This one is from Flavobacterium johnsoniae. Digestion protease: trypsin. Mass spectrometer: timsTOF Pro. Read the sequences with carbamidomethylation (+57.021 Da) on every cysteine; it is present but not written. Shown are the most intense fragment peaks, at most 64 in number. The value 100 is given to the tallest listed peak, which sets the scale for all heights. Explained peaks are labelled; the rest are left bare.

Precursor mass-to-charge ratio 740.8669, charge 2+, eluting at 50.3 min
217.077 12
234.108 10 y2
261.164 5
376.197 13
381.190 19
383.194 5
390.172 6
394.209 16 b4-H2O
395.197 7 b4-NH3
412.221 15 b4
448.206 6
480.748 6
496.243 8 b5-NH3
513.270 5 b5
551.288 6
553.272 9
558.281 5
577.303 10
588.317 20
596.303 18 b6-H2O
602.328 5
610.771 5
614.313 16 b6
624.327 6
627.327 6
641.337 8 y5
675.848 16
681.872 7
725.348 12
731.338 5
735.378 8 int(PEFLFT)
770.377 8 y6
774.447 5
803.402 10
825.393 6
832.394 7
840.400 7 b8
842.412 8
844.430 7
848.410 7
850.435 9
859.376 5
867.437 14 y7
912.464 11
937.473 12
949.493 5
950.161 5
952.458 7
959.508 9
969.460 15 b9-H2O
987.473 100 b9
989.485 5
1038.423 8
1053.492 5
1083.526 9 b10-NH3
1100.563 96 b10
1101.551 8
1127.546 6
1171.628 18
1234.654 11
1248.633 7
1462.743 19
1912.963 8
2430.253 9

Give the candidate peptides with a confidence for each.
1. NPTVTTPEFLFTN (confidence 99%)

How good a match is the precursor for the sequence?
From the calculated m/z, 740.8696, an error of -3.6 ppm follows.

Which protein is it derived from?
RagB/SusD domain protein (Fjoh_0404, A5FMX2), residues 31 to 43.

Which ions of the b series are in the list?
b4, b5, b6, b8, b9 and b10.